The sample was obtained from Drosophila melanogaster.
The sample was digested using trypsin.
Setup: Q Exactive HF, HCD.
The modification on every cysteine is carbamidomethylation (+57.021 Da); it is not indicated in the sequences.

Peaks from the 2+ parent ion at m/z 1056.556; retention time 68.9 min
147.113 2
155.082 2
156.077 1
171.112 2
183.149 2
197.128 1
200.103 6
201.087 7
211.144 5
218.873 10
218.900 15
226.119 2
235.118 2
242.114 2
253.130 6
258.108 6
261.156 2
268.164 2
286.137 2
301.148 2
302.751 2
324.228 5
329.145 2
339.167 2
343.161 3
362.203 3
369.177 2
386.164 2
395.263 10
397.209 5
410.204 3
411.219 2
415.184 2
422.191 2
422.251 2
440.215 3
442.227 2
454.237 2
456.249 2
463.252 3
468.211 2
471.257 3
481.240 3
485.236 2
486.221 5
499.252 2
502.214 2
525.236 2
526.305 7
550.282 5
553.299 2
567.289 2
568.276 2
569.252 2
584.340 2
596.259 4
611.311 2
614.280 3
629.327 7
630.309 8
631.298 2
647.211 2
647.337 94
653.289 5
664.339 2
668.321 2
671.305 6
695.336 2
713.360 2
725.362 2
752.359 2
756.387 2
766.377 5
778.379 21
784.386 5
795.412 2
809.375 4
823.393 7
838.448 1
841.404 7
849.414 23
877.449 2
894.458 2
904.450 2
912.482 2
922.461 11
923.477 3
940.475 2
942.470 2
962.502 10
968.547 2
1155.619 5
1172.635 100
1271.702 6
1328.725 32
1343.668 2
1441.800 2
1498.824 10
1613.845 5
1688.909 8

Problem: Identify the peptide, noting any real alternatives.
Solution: {"GAAEGLDGLGVPIIAMPSTTNK": "99%"}

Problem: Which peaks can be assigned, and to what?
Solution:
- 147.113: y1
- 171.112: internal GL
- 183.149: internal PI-CO
- 197.128: internal VP
- 200.103: b3
- 201.087: internal AE
- 211.144: internal PI
- 258.108: internal AEG
- 261.156: y2
- 301.148: a4
- 324.228: internal PII
- 329.145: b4
- 343.161: internal GLDG
- 362.203: y3
- 386.164: b5
- 395.263: internal PIIA
- 415.184: internal EGLD
- 463.252: y4
- 471.257: a6
- 481.240: b6-H2O
- 499.252: b6
- 526.305: internal PIIAM
- 550.282: y5
- 614.280: b7
- 629.327: y6-H2O
- 630.309: y6-NH3
- 647.337: y6
- 653.289: b8-H2O
- 671.305: b8
- 756.387: a9
- 766.377: b9-H2O
- 778.379: y7
- 784.386: b9
- 823.393: b10-H2O
- 841.404: b10
- 849.414: y8
- 912.482: a11
- 922.461: b11-H2O
- 940.475: b11
- 962.502: y9
- 1155.619: y11-NH3
- 1172.635: y11
- 1271.702: y12
- 1328.725: y13
- 1441.800: y14
- 1498.824: y15
- 1613.845: y16